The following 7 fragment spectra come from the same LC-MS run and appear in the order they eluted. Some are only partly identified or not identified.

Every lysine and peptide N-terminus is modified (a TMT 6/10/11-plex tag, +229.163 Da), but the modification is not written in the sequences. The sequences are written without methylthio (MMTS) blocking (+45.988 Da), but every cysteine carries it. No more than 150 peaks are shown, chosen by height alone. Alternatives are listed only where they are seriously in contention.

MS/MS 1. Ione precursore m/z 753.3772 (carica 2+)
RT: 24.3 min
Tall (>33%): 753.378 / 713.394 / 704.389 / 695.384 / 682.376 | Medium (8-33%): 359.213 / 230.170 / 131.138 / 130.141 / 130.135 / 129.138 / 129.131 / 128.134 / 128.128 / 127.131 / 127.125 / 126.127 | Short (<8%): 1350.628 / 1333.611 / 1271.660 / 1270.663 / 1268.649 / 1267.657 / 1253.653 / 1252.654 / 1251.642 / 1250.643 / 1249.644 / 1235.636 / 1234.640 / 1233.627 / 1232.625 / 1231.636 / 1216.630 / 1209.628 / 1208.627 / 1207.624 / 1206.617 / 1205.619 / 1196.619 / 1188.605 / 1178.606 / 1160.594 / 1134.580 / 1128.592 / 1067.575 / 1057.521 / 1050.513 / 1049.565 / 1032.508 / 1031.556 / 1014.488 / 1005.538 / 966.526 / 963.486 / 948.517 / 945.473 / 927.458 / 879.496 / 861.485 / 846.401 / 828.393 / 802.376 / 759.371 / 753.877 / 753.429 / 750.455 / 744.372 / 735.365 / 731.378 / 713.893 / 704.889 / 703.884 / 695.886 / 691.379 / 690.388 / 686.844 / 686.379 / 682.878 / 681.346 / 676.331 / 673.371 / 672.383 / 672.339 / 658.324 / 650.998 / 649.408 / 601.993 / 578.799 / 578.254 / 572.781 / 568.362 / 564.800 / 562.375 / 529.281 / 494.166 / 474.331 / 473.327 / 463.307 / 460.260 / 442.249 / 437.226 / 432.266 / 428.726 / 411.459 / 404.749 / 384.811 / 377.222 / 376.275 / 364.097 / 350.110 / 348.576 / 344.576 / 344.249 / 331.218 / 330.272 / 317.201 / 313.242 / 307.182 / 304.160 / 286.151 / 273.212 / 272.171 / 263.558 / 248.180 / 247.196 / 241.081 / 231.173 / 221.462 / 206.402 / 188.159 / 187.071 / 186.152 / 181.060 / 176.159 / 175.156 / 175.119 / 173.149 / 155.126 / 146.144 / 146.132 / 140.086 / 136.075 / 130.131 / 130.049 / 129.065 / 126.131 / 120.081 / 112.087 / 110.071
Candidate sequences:
1. ETS(ph)ETSVSK | 98%
PTMs: phosphorylation on S3
Monoisotopic mass: 1504.7428 Da
Share of listed intensity explained: 55%
Source protein: Nascent polypeptide-associated complex subunit alpha, muscle-specific form (Naca, P70670)
Neutral mass: 1504.740 Da
Assigned peaks: precursor-H3PO4²⁺ (704.389), precursor²⁺ (753.378), tag ion (230.170), tag reporter (126.127), tag reporter (128.128), tag reporter (128.134), tag reporter (129.131), tag reporter (130.141), tag reporter (130.135), tag reporter (131.138), b1 (359.213), tag reporter (127.131), tag reporter (127.125), tag reporter (129.138), y2 (463.307), y1 (376.275), precursor-H2O²⁺ (744.372), y5 (750.455), y6 (879.496), y4 (649.408), b3-H3PO4 (529.281), b2 (460.260), y8-H3PO4 (1049.565), b4-H3PO4 (658.324), a1 (331.218), y7-H3PO4 (948.517), precursor-H3PO4²⁺ M+1 (704.889), y3 (562.375), b7-H3PO4 (945.473), precursor²⁺ M+1 (753.877), b6-H3PO4 (846.401), a2 (432.266), b5-H3PO4 (759.371), y6-H2O (861.485), b8-H3PO4 (1032.508), tag ion M+1 (231.173), tag reporter (126.131), b2-H2O (442.249), tag reporter (130.131)

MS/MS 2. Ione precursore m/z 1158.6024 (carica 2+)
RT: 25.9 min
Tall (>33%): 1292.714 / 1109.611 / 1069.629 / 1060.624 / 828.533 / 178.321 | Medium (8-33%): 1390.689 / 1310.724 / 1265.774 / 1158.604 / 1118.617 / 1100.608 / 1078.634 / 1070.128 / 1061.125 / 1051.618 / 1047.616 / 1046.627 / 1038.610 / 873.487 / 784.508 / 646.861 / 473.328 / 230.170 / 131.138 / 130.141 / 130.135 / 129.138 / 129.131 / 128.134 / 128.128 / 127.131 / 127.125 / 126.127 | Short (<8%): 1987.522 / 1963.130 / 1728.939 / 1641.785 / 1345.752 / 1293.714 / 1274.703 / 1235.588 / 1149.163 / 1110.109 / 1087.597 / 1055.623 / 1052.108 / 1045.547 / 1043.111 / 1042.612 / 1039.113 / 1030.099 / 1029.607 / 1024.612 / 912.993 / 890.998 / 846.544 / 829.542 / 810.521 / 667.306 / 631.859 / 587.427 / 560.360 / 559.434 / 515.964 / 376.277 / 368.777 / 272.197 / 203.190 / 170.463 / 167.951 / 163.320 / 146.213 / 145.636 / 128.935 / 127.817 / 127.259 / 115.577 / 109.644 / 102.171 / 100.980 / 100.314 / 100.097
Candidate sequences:
1. KGTT(ph)PPRS(ph)PESSPK | 85%
2. something unlisted | 15%
PTMs: phosphorylation on T4 and phosphorylation on S8
Monoisotopic mass: 2315.1896 Da
Share of listed intensity explained: 44%
Source protein: Junctophilin-1 (Jph1, Q9ET80)
Neutral mass: 2315.190 Da
Assigned peaks: b4-H3PO4 (828.533), precursor-H3PO4²⁺ (1109.611), y10-H3PO4 (1292.714), tag reporter (129.131), tag reporter (131.138), y6 (873.487), y10 (1390.689), y2 (473.328), tag ion (230.170), tag reporter (130.141), tag reporter (128.134), tag reporter (129.138), tag reporter (126.127), tag reporter (127.131), tag reporter (128.128), tag reporter (130.135), tag reporter (127.125), y10-H3PO4²⁺ (646.861), precursor²⁺ (1158.604), b1 (587.427), y10-H3PO4 M+1 (1293.714), y3 (560.360), precursor-H3PO4²⁺ M+1 (1110.109), b4-H3PO4 M+1 (829.542), a1 (559.434), y1 (376.277)

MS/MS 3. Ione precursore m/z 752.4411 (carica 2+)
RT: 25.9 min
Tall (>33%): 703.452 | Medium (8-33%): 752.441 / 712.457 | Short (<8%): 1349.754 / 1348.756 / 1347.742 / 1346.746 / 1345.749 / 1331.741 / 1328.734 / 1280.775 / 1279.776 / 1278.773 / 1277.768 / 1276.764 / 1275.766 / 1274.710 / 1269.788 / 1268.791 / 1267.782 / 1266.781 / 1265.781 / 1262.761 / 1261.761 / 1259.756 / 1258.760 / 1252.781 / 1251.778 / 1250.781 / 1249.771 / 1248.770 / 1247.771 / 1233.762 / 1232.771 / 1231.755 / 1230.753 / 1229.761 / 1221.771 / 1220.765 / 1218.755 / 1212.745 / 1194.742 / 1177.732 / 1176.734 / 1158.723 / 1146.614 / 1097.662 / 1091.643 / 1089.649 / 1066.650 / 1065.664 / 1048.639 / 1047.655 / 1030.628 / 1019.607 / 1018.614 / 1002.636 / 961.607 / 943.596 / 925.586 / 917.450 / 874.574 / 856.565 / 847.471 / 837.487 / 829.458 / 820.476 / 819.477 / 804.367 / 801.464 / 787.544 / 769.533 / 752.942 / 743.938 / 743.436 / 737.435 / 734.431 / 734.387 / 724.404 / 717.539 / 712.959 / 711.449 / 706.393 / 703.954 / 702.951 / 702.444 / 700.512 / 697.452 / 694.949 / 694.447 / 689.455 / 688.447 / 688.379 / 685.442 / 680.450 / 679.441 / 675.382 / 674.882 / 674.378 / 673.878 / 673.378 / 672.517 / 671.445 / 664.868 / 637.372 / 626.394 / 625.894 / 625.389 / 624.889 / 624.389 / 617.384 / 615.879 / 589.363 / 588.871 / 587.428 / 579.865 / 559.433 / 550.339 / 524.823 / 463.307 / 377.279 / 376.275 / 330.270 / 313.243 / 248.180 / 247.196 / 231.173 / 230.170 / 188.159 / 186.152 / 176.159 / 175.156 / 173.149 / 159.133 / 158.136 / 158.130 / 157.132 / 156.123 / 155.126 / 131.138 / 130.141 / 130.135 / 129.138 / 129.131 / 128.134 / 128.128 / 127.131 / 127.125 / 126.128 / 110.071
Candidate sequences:
1. KLS(ph)SSSK | 95%
PTMs: phosphorylation on S3
Monoisotopic mass: 1502.8678 Da
Share of listed intensity explained: 68%
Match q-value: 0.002
Source protein: Obscurin (Obscn, A2AAJ9)
Neutral mass: 1502.868 Da
Assigned peaks: precursor-H3PO4²⁺ (703.452), precursor²⁺ (752.441), precursor-H3PO4²⁺ M+1 (703.954), tag ion (230.170), tag reporter (130.135), tag reporter (129.131), tag reporter (127.131), tag reporter (130.141), b1 (587.428), tag reporter (126.128), tag reporter (128.134), tag reporter (129.138), tag reporter (128.128), tag reporter (131.138), y6-H3PO4 (819.477), y4 (637.372), b3-H3PO4 (769.533), precursor-H2O²⁺ (743.436), tag reporter (127.125), precursor²⁺ M+1 (752.942), y5-H3PO4 (706.393), b2 (700.512), y1 (376.275), a1 (559.433), y2 (463.307), y3 (550.339), a2 (672.517), b4-H3PO4 (856.565), b6-H3PO4 (1030.628), b5-H3PO4 (943.596), y6-H3PO4 M+1 (820.476), precursor-H2O²⁺ M+1 (743.938), y5 (804.367), tag ion M+1 (231.173), y6 (917.450), y1 M+1 (377.279)

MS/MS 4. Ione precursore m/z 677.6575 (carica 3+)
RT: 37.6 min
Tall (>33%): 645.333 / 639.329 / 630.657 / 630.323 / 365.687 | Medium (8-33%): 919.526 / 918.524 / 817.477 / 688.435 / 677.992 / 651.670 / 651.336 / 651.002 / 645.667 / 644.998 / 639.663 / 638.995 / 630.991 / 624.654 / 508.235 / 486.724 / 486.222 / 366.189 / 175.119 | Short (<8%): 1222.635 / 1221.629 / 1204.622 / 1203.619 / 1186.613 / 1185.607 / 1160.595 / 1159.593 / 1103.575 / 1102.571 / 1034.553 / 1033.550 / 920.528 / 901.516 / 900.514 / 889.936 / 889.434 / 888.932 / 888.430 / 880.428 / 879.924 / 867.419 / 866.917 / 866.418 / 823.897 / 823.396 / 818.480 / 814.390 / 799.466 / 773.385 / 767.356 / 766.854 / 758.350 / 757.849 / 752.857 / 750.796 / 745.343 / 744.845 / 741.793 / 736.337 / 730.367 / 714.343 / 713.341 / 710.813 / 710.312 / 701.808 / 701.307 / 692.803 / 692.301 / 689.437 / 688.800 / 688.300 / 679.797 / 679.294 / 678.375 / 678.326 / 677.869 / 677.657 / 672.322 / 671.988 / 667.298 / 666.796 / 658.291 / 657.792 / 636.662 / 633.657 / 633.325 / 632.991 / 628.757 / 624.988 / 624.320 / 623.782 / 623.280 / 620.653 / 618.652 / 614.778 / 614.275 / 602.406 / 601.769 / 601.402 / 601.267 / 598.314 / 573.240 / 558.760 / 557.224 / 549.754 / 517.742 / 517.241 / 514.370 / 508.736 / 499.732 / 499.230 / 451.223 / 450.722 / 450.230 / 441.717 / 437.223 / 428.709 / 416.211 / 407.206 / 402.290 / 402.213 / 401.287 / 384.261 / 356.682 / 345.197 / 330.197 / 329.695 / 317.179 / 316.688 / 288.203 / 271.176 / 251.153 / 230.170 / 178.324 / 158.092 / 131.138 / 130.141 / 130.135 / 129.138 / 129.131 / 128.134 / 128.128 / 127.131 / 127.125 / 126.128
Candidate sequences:
1. DRGGDTS(ph)DTESSIIIR | 90%
2. DRGGDT(ph)SDTESSIIIR | 10%
PTMs: phosphorylation on S7
Monoisotopic mass: 2029.9520 Da
Share of listed intensity explained: 36%
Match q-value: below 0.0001
Source protein: Nuclear autoantigen Sp-100 (Sp100, O35892)
Neutral mass: 2029.951 Da
Assigned peaks under the best match: b5²⁺ (365.687), precursor-H3PO4³⁺ (644.998), y8 (918.524), y6 (688.435), b5²⁺ M+1 (366.189), y1 (175.119), b8-H3PO4²⁺ (508.235), y8 M+1 (919.526), y7 (817.477), b7-H3PO4²⁺ (450.722), y6 M+1 (689.437), b8-H3PO4²⁺ M+1 (508.736), y5 (601.402), tag reporter (129.138), b5-NH3 (713.341), b12-H3PO4²⁺ (710.312), y3 (401.287), y7 M+1 (818.480), y9 (1033.550), y11-H3PO4 M+1 (1204.622), b12-H3PO4²⁺ M+1 (710.813), precursor³⁺ (677.657), tag reporter (128.134), y9 M+1 (1034.553), y11-H3PO4 (1203.619), tag reporter (130.135), b7-H3PO4²⁺ M+1 (451.223), b13-H3PO4²⁺ M+1 (767.356), y2-NH3 (271.176), y2 (288.203), y4 (514.370), y10-H3PO4 M+1 (1103.575), tag reporter (126.128), precursor-NH3³⁺ (671.988), tag reporter (130.141), tag reporter (129.131), y5 M+1 (602.406), b4-NH3 (598.314), b13-H3PO4²⁺ (766.854), b10-H3PO4²⁺ (623.280), y10-H3PO4 (1102.571), b6²⁺ (416.211), y7-H2O (799.466), b14-H3PO4²⁺ M+1 (823.897), b5 (730.367), tag ion (230.170), b11-H3PO4²⁺ (666.796), tag reporter (131.138), b1 (345.197), y8-H2O (900.514), y8 M+2 (920.528), b2²⁺ (251.153), tag reporter (128.128), tag reporter (127.131), b10-H3PO4²⁺ M+1 (623.782), b11-H3PO4²⁺ M+1 (667.298), y8-H2O M+1 (901.516), b9-H3PO4²⁺ (558.760), b5-H2O²⁺ (356.682), y3 M+1 (402.290), b8²⁺ (557.224), y1-NH3 (158.092), precursor-NH3³⁺ M+1 (672.322), tag reporter (127.125), b6-H2O²⁺ (407.206), b5-NH3 M+1 (714.343), b14-H3PO4²⁺ (823.396), b6-NH3 (814.390), y3-NH3 (384.261)

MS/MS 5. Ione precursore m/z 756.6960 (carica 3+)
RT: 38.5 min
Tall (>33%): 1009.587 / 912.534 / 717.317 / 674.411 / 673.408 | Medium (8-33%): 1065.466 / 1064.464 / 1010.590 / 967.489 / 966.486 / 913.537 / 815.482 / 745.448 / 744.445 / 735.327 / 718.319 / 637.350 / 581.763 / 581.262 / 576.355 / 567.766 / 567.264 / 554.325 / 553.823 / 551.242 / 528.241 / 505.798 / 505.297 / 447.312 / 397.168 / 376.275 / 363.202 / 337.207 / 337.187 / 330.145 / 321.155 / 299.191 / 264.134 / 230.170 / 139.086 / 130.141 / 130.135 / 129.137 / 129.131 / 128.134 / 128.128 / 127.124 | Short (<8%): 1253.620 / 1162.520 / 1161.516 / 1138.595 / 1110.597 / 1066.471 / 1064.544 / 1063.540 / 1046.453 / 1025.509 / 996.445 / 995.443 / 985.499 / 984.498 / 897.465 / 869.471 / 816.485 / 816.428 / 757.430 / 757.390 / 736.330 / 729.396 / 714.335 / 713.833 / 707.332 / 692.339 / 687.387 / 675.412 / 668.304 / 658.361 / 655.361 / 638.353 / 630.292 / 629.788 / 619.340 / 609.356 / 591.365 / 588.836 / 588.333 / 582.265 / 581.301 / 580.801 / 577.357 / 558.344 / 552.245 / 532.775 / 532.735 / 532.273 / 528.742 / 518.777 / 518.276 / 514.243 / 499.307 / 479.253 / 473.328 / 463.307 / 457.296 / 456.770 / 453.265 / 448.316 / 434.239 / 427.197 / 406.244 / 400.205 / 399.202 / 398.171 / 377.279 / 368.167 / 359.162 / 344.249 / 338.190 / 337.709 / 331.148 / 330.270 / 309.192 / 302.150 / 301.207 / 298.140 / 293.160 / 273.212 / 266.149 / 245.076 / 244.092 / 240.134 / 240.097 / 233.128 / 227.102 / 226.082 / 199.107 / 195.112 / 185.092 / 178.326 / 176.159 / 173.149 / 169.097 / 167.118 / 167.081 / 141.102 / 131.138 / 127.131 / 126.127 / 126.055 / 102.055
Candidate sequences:
1. S(ph)PGPSPYS(ph)PPPAAPEAK | 99%
PTMs: phosphorylation on S1 and phosphorylation on S8
Monoisotopic mass: 2267.0682 Da
Share of listed intensity explained: 72%
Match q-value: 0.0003
Source protein: Proline-rich protein 33 (Prr33, Q8C494)
Neutral mass: 2267.066 Da
Assigned peaks: y4 (673.408), b5-H2O (717.317), y7 (912.534), y4 M+1 (674.411), y8 (1009.587), y2 (447.312), y8²⁺ (505.297), b8-H3PO4 (1064.464), b1 (397.168), b5 (735.327), y5 (744.445), y7 M+1 (913.537), y8 M+1 (1010.590), tag ion (230.170), y1 (376.275), y8²⁺ M+1 (505.798), y4²⁺ (337.207), b5-H2O M+1 (718.319), b8-H3PO4 M+1 (1065.466), y3 (576.355), b5-H3PO4 (637.350), b3 (551.242), tag reporter (130.141), tag reporter (127.124), tag reporter (128.128), y9²⁺ M+1 (554.325), int. PPAA (337.187), y9²⁺ (553.823), tag reporter (129.137), y6 (815.482), tag reporter (128.134), tag reporter (129.131), y5 M+1 (745.448), tag reporter (130.135), int. PPPA (363.202), int. PS-H2O (167.081), tag reporter (126.127), b5 M+1 (736.330), tag reporter (127.131), y4²⁺ M+1 (337.709), tag reporter (131.138), int. PAA (240.134), int. PPA (266.149), int. PPPAA (434.239), int. PA (169.097), int. PP (195.112), y3-H2O (558.344), y7²⁺ (456.770), b7 (995.443), b9-H3PO4 (1161.516), y2 M+1 (448.316), int. PE (227.102), int. PE-CO (199.107), y6 M+1 (816.485), b5-H3PO4 M+1 (638.353), a5 (707.332), int. PS (185.092), int. PP-CO (167.118), y1 M+1 (377.279), y3 M+1 (577.357), b3-H3PO4 (453.265), int. PA-CO (141.102), b9-H3PO4 M+1 (1162.520), y4 M+2 (675.412), b7-H3PO4 (897.465), b8-H3PO4 M+2 (1066.471), y10-H3PO4²⁺ (588.333), y10-H3PO4²⁺ M+1 (588.836), int. APE (298.140), E immonium (102.055), b3 M+1 (552.245), b1 M+1 (398.171), int. PPAA M+1 (338.190), b7 M+1 (996.445)

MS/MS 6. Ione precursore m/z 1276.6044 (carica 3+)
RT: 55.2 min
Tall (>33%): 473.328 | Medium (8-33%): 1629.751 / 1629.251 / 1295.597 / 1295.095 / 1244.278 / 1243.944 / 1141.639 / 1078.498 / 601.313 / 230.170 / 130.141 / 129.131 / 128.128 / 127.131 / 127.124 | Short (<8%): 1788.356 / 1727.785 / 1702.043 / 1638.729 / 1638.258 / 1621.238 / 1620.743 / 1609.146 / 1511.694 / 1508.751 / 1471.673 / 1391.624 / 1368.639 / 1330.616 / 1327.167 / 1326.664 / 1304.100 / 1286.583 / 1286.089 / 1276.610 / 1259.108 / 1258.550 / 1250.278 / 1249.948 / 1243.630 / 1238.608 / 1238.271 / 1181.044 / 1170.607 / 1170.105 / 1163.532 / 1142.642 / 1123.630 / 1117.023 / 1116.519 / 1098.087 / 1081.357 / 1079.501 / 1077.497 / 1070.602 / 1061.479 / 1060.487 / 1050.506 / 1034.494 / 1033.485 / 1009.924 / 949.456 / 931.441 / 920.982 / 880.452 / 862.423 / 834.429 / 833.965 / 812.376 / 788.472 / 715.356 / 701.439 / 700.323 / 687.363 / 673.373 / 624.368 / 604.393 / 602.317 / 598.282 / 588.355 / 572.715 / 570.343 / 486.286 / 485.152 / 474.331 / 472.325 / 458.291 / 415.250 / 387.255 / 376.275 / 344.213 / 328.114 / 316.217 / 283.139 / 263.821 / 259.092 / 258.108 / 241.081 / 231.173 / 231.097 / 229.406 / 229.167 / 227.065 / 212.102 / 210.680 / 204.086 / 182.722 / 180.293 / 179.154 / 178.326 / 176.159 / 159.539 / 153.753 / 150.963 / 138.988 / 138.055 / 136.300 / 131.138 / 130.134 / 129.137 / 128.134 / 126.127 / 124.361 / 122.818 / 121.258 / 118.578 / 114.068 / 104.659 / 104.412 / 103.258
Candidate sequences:
1. NAADNFSEPSESS(ph)GAITARDEIDAPNASLDPK | 40%
2. NAADNFSEPSES(ph)SGAITARDEIDAPNASLDPK | 35%
3. NAADNFSEPSESSGAIT(ph)ARDEIDAPNASLDPK | 20%
Source protein: Titin (Ttn, A2ASS6)
Neutral mass: 3826.791 Da
Assigned peaks under the best match: y2 (473.328), precursor-H3PO4³⁺ M+1 (1244.278), b4 (601.313), precursor-H3PO4³⁺ (1243.944), tag ion (230.170), b23-H3PO4²⁺ (1295.095), b8 (1078.498), tag reporter (130.141), tag reporter (127.124), tag reporter (129.131), b30-H3PO4²⁺ (1629.251), y9 (1141.639), tag reporter (127.131), b30-H3PO4²⁺ M+1 (1629.751), b23-H3PO4²⁺ M+1 (1295.597), tag reporter (128.128), b1 (344.213), y1 (376.275), b5 (715.356), b2 (415.250), tag reporter (130.134), y2 M+1 (474.331), tag reporter (126.127), b6 (862.423), tag reporter (128.134), b7 (949.456), tag reporter (131.138), precursor³⁺ (1276.610), y15²⁺ (920.982), b3 (486.286), b20-H3PO4²⁺ (1116.519), a2 (387.255), b8-H2O (1060.487), b8 M+1 (1079.501), y8 (1070.602), tag reporter (129.137), a8 (1050.506), b24-H3PO4²⁺ (1330.616), a6 (834.429), y24-H3PO4²⁺ M+1 (1327.167), y3 (588.355), y24-H3PO4²⁺ (1326.664), y9 M+1 (1142.642), int. PNASLD (598.282), b21-H3PO4²⁺ (1181.044), int. APN (283.139), y9-H2O (1123.630), a5 (687.363), y21-H3PO4²⁺ (1170.105), b7-H2O (931.441), b11 (1391.624), a3 (458.291), y21-H3PO4²⁺ M+1 (1170.607), b20-H3PO4²⁺ M+1 (1117.023), a1 (316.217), b4 M+1 (602.317), y3-H2O (570.343), b27-H3PO4²⁺ (1471.673), y5 (788.472), tag ion M+1 (231.173), y4 (701.439), int. AAD (258.108), int. PN (212.102)

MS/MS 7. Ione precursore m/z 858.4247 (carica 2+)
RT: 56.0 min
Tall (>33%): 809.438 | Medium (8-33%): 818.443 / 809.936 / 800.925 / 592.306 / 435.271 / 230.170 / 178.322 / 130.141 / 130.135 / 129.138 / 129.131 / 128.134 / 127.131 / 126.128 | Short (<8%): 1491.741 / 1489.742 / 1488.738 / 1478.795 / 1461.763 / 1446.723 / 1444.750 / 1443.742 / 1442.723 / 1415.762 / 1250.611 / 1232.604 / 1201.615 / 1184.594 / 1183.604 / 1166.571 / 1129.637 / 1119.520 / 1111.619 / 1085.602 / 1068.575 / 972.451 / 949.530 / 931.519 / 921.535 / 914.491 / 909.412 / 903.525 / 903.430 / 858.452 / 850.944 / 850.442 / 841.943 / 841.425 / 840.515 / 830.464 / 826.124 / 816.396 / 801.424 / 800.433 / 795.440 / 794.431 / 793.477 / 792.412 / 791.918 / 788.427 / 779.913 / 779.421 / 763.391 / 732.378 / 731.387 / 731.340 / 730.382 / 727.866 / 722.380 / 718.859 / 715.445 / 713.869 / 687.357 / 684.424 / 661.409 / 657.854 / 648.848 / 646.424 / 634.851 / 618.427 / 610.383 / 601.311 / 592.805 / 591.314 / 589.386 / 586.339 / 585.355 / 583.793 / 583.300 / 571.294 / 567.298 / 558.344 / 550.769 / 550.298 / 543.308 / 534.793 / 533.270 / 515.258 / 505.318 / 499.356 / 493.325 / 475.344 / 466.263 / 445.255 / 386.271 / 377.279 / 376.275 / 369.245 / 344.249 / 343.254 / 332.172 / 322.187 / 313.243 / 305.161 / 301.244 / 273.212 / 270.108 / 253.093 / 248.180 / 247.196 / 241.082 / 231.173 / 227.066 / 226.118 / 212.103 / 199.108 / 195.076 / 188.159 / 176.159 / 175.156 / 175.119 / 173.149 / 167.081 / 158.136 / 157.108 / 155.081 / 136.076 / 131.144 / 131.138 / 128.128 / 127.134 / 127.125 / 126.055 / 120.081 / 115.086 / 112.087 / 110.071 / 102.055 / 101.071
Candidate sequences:
1. RIFS(ph)SEHDIFR | 98%
PTMs: phosphorylation on S4
Monoisotopic mass: 1714.8395 Da
Share of listed intensity explained: 62%
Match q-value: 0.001
Source protein: Long-chain specific acyl-CoA dehydrogenase, mitochondrial (Acadl, P51174)
Neutral mass: 1714.835 Da
Assigned peaks: precursor-H3PO4²⁺ (809.438), tag ion (230.170), b8-H3PO4²⁺ (592.306), tag reporter (130.135), tag reporter (130.141), y3 (435.271), tag reporter (129.131), tag reporter (128.134), tag reporter (127.131), tag reporter (126.128), precursor-H3PO4²⁺ M+1 (809.936), tag reporter (129.138), tag reporter (131.138), b8-H3PO4 (1183.604), y1 (175.119), tag reporter (128.128), tag reporter (127.125), y10-H3PO4 (1232.604), b1 (386.271), y5 (687.357), H immonium (110.071), b9-H3PO4²⁺ (648.848), b4-H3PO4 (715.445), y9-H3PO4 (1119.520), b6-H3PO4 (931.519), y2 (322.187), y7 (903.430), y8-H3PO4 (972.451), b10-H3PO4²⁺ (722.380), tag ion M+1 (231.173), F immonium (120.081), b8-H3PO4²⁺ M+1 (592.805), b7-H3PO4 (1068.575), y4 (550.298), a3 (618.427), b3 (646.424), b7-H3PO4²⁺ (534.793), int. HD (253.093), y6 (816.396), R-NH3 immonium (112.087), E immonium (102.055), b6-H3PO4²⁺ (466.263), y2-NH3 (305.161), b2 (499.356), tag reporter (131.144), y4-NH3 (533.270), y1-H2O (157.108), tag reporter (127.134)

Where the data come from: Sampled organism(s): Mus musculus. Enzyme: trypsin. The peptides were measured on Orbitrap Fusion Lumos.